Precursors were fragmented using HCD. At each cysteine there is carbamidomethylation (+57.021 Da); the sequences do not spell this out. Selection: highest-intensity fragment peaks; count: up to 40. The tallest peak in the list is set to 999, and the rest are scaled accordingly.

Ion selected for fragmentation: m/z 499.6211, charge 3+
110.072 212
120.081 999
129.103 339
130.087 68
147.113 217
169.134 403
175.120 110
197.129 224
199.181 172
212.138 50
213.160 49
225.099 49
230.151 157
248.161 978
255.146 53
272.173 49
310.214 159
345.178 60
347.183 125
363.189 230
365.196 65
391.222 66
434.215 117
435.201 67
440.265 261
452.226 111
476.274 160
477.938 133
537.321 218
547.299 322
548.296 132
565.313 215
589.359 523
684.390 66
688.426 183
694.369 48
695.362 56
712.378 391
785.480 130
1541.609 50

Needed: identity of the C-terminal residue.
Lysine, K.

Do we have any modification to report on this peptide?
None.

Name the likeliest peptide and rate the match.
1) NIHSLFPVLIDTK [almost certain]

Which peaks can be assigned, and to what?
120.081 imm F; 248.161 y2; 589.359 y5; 169.134 PV-CO internal; 712.378 b6; 129.103 y1-H2O; 547.299 b5-H2O; 363.189 y3; 197.129 PV internal; 537.321 a5; 147.113 y1; 565.313 b5; 110.072 imm H; 688.426 y6; 476.274 y4; 310.214 PVL internal; 230.151 y2-H2O; 785.480 y7; 347.183 b3-H2O; 434.215 b4-H2O; 452.226 b4; 130.087 y1-NH3; 435.201 b4-NH3; 684.390 a6; 365.196 b3; 345.178 y3-H2O; 213.160 VL internal; 225.099 HS internal; 694.369 b6-H2O

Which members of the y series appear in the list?
y1, y2, y3, y4, y5, y6 and y7.

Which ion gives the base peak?
The ion imm F accounts for m/z 120.081: the immonium ion of phenylalanine.

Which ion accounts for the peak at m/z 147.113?
m/z 147.113 = y1; the last residue (K), charge 1+.